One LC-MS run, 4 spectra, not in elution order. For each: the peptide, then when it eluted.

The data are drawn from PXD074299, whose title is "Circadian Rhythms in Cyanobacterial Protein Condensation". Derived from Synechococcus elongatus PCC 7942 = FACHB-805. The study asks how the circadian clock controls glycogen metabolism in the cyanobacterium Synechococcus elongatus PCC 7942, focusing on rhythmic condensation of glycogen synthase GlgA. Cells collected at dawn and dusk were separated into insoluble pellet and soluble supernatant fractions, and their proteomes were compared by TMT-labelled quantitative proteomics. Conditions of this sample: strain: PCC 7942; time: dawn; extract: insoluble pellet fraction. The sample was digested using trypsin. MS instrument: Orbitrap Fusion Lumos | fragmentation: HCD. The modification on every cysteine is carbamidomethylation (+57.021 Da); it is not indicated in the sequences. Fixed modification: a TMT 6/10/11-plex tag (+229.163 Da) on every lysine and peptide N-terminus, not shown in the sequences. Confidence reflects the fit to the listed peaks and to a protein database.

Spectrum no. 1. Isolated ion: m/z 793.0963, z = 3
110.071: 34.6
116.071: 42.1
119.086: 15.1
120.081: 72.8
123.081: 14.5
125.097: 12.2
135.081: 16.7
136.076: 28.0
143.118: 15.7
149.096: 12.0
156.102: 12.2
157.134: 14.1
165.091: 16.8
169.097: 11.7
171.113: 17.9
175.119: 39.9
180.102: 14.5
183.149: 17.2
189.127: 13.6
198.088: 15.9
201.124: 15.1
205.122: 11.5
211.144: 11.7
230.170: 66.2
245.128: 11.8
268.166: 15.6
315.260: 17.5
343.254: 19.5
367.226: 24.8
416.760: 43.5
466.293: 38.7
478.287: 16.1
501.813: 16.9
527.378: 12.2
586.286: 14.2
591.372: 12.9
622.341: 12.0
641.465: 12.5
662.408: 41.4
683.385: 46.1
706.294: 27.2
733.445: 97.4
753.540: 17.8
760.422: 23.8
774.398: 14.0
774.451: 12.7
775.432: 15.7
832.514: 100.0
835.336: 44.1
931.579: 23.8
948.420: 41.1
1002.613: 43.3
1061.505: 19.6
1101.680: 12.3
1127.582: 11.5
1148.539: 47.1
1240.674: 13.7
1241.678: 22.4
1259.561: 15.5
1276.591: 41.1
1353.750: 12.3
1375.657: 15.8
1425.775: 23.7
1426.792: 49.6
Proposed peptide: TFLAAVVAVQSLLENQCER
P(correct): 99%
Labelled peaks:
110.071: 34.6 = ?
116.071: 42.1 = ?
119.086: 15.1 = ?
120.081: 72.8 = Imm-F
123.081: 14.5 = ?
125.097: 12.2 = ?
135.081: 16.7 = ?
136.076: 28.0 = ?
143.118: 15.7 = internal-AV-CO
149.096: 12.0 = ?
156.102: 12.2 = ?
157.134: 14.1 = ?
165.091: 16.8 = ?
169.097: 11.7 = ?
171.113: 17.9 = internal-AV
175.119: 39.9 = y1
180.102: 14.5 = ?
183.149: 17.2 = ?
189.127: 13.6 = ?
198.088: 15.9 = ?
201.124: 15.1 = internal-SL
205.122: 11.5 = ?
211.144: 11.7 = ?
230.170: 66.2 = intact tag
245.128: 11.8 = ?
268.166: 15.6 = ?
315.260: 17.5 = ?
343.254: 19.5 = ?
367.226: 24.8 = ?
416.760: 43.5 = ?
466.293: 38.7 = ?
478.287: 16.1 = b2
501.813: 16.9 = ?
527.378: 12.2 = ?
586.286: 14.2 = ?
591.372: 12.9 = b3
622.341: 12.0 = ?
641.465: 12.5 = ?
662.408: 41.4 = b4
683.385: 46.1 = ?
706.294: 27.2 = y5
733.445: 97.4 = b5
753.540: 17.8 = ?
760.422: 23.8 = ?
774.398: 14.0 = ?
774.451: 12.7 = ?
775.432: 15.7 = ?
832.514: 100.0 = b6
835.336: 44.1 = y6
931.579: 23.8 = b7
948.420: 41.1 = y7
1002.613: 43.3 = b8
1061.505: 19.6 = y8
1101.680: 12.3 = b9
1127.582: 11.5 = ?
1148.539: 47.1 = y9
1240.674: 13.7 = ?
1241.678: 22.4 = ?
1259.561: 15.5 = y10-NH3
1276.591: 41.1 = y10
1353.750: 12.3 = ?
1375.657: 15.8 = y11
1425.775: 23.7 = ?
1426.792: 49.6 = ?
Recorded at 100.1 min

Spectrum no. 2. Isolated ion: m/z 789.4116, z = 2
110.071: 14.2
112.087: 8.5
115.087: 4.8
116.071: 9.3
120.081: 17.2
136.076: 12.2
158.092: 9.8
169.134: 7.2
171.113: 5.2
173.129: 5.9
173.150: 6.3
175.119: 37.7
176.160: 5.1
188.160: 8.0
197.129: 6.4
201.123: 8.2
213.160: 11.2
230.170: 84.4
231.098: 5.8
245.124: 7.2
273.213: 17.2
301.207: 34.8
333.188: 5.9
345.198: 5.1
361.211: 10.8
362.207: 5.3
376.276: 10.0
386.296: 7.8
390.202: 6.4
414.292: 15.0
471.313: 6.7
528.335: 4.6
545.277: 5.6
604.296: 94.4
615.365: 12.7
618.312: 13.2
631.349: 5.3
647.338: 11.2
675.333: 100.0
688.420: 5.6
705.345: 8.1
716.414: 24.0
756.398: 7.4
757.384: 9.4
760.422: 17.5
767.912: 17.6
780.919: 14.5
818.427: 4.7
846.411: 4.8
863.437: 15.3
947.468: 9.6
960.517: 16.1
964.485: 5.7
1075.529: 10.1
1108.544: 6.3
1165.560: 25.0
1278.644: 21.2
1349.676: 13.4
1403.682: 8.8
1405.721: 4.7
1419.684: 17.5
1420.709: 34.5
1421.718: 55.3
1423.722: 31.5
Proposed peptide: CLDSIEQQTVR
P(correct): 99%
Labelled peaks:
110.071: 14.2 = ?
112.087: 8.5 = Imm-R-NH3
115.087: 4.8 = ?
116.071: 9.3 = ?
120.081: 17.2 = ?
136.076: 12.2 = ?
158.092: 9.8 = y1-NH3
169.134: 7.2 = ?
171.113: 5.2 = ?
173.129: 5.9 = ?
173.150: 6.3 = ?
175.119: 37.7 = y1
176.160: 5.1 = ?
188.160: 8.0 = ?
197.129: 6.4 = ?
201.123: 8.2 = ?
213.160: 11.2 = ?
230.170: 84.4 = intact tag
231.098: 5.8 = ?
245.124: 7.2 = ?
273.213: 17.2 = ?
301.207: 34.8 = ?
333.188: 5.9 = ?
345.198: 5.1 = ?
361.211: 10.8 = ?
362.207: 5.3 = a1
376.276: 10.0 = ?
386.296: 7.8 = ?
390.202: 6.4 = b1
414.292: 15.0 = ?
471.313: 6.7 = ?
528.335: 4.6 = ?
545.277: 5.6 = ?
604.296: 94.4 = ?
615.365: 12.7 = ?
618.312: 13.2 = b3
631.349: 5.3 = y5
647.338: 11.2 = ?
675.333: 100.0 = ?
688.420: 5.6 = ?
705.345: 8.1 = b4
716.414: 24.0 = ?
756.398: 7.4 = ?
757.384: 9.4 = ?
760.422: 17.5 = ?
767.912: 17.6 = ?
780.919: 14.5 = ?
818.427: 4.7 = b5
846.411: 4.8 = ?
863.437: 15.3 = ?
947.468: 9.6 = b6
960.517: 16.1 = y8
964.485: 5.7 = ?
1075.529: 10.1 = b7
1108.544: 6.3 = ?
1165.560: 25.0 = ?
1278.644: 21.2 = ?
1349.676: 13.4 = ?
1403.682: 8.8 = b10
1405.721: 4.7 = ?
1419.684: 17.5 = ?
1420.709: 34.5 = ?
1421.718: 55.3 = ?
1423.722: 31.5 = ?
Looks chimeric with: ALGGSTPFGQTASR (2+, m/z 789.93): 333.188: y3; 414.292: b2; 471.313: b3; 528.335: b4; 615.365: b5; 716.414: b6; 863.437: y8; 964.485: y9; 1108.544: y11; 1165.560: y12; 1278.644: y13
Recorded at 65.3 min

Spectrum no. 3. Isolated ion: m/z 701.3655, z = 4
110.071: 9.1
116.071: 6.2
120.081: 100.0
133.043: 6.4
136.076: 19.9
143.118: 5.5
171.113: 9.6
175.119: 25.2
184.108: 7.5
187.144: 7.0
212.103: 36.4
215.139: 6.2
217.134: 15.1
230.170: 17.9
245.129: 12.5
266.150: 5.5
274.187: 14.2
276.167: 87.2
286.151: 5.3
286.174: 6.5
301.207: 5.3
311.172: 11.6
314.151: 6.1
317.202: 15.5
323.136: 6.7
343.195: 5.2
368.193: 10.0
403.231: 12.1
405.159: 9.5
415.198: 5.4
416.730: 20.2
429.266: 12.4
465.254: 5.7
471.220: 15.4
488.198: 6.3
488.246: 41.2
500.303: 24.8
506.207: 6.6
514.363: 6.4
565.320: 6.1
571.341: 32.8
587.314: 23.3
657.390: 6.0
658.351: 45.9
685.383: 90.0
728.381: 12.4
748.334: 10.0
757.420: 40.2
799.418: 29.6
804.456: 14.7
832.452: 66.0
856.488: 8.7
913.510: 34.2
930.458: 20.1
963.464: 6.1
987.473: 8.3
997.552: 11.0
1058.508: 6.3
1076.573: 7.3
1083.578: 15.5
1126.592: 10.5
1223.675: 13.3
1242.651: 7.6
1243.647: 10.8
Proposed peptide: AQAANFPFCTIEPNVGVVAVPDTR
P(correct): 99%
Labelled peaks:
110.071: 9.1 = ?
116.071: 6.2 = ?
120.081: 100.0 = Imm-F
133.043: 6.4 = Imm-C(cam)
136.076: 19.9 = ?
143.118: 5.5 = internal-VA-CO
171.113: 9.6 = internal-VA
175.119: 25.2 = y1
184.108: 7.5 = internal-PN-CO
187.144: 7.0 = internal-TI-CO
212.103: 36.4 = internal-PN
215.139: 6.2 = internal-TI
217.134: 15.1 = internal-FP-CO
230.170: 17.9 = intact tag
245.129: 12.5 = internal-FP
266.150: 5.5 = ?
274.187: 14.2 = ?
276.167: 87.2 = y2
286.151: 5.3 = ?
286.174: 6.5 = ?
301.207: 5.3 = b1
311.172: 11.6 = internal-PNV
314.151: 6.1 = ?
317.202: 15.5 = ?
323.136: 6.7 = ?
343.195: 5.2 = ?
368.193: 10.0 = internal-PNVG
403.231: 12.1 = ?
405.159: 9.5 = internal-PFC
415.198: 5.4 = ?
416.730: 20.2 = ?
429.266: 12.4 = b2
465.254: 5.7 = ?
471.220: 15.4 = y4-NH3
488.198: 6.3 = ?
488.246: 41.2 = y4
500.303: 24.8 = b3
506.207: 6.6 = internal-PFCT
514.363: 6.4 = ?
565.320: 6.1 = ?
571.341: 32.8 = b4
587.314: 23.3 = y5
657.390: 6.0 = a5
658.351: 45.9 = y6
685.383: 90.0 = b5
728.381: 12.4 = ?
748.334: 10.0 = internal-PFCTIE
757.420: 40.2 = y7
799.418: 29.6 = ?
804.456: 14.7 = a6
832.452: 66.0 = b6
856.488: 8.7 = y8
913.510: 34.2 = y9
930.458: 20.1 = ?
963.464: 6.1 = ?
987.473: 8.3 = ?
997.552: 11.0 = ?
1058.508: 6.3 = ?
1076.573: 7.3 = b8
1083.578: 15.5 = ?
1126.592: 10.5 = ?
1223.675: 13.3 = y12
1242.651: 7.6 = ?
1243.647: 10.8 = ?
Looks chimeric with: SPQQVLDEVR (2+, m/z 700.39): 274.187: y2; 403.231: y3; 997.552: b7; 1083.578: y9; 1126.592: b8
Recorded at 84.2 min

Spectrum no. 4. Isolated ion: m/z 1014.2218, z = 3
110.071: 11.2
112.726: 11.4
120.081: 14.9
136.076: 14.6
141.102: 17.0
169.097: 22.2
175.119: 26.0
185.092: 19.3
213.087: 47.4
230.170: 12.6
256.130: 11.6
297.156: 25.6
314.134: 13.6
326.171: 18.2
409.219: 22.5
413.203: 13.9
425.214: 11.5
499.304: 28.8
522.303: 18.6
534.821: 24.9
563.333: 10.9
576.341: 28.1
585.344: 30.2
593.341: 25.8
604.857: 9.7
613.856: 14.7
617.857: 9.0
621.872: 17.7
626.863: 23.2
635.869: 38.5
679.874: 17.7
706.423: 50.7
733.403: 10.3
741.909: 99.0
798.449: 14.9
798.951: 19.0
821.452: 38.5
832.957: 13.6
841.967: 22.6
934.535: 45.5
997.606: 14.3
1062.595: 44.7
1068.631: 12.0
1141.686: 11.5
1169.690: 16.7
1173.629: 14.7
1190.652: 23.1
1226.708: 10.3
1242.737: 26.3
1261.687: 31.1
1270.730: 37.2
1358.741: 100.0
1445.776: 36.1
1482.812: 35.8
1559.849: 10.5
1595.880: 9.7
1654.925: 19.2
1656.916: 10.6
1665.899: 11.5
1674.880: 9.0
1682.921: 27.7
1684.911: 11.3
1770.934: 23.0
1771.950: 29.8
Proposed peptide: RLQQIEATTPDLSPAQQLDLAIAYR
P(correct): 99%
Labelled peaks:
110.071: 11.2 = ?
112.726: 11.4 = ?
120.081: 14.9 = ?
136.076: 14.6 = Imm-Y
141.102: 17.0 = internal-PA-CO
169.097: 22.2 = internal-PA
175.119: 26.0 = y1
185.092: 19.3 = internal-SP
213.087: 47.4 = internal-PD
230.170: 12.6 = intact tag
256.130: 11.6 = internal-SPA
297.156: 25.6 = internal-PAQ
314.134: 13.6 = internal-TPD
326.171: 18.2 = internal-PDL
409.219: 22.5 = y3
413.203: 13.9 = internal-PDLS
425.214: 11.5 = internal-PAQQ
499.304: 28.8 = b6 2+
522.303: 18.6 = y4
534.821: 24.9 = b7 2+
563.333: 10.9 = ?
576.341: 28.1 = b8-H2O 2+
585.344: 30.2 = b8 2+
593.341: 25.8 = y5
604.857: 9.7 = ?
613.856: 14.7 = ?
617.857: 9.0 = ?
621.872: 17.7 = ?
626.863: 23.2 = b9-H2O 2+
635.869: 38.5 = b9 2+
679.874: 17.7 = y12 2+
706.423: 50.7 = y6
733.403: 10.3 = ?
741.909: 99.0 = b11 2+
798.449: 14.9 = b12 2+
798.951: 19.0 = b12 2+ isotope
821.452: 38.5 = y7
832.957: 13.6 = b13-H2O 2+
841.967: 22.6 = b13 2+
934.535: 45.5 = y8
997.606: 14.3 = b6
1062.595: 44.7 = y9
1068.631: 12.0 = b7
1141.686: 11.5 = a8
1169.690: 16.7 = b8
1173.629: 14.7 = y10-NH3
1190.652: 23.1 = y10
1226.708: 10.3 = ?
1242.737: 26.3 = a9
1261.687: 31.1 = y11
1270.730: 37.2 = b9
1358.741: 100.0 = y12
1445.776: 36.1 = y13
1482.812: 35.8 = b11
1559.849: 10.5 = ?
1595.880: 9.7 = b12
1654.925: 19.2 = a13
1656.916: 10.6 = ?
1665.899: 11.5 = b13-NH3
1674.880: 9.0 = ?
1682.921: 27.7 = b13
1684.911: 11.3 = ?
1770.934: 23.0 = y16
1771.950: 29.8 = y16 isotope
Recorded at 81.6 min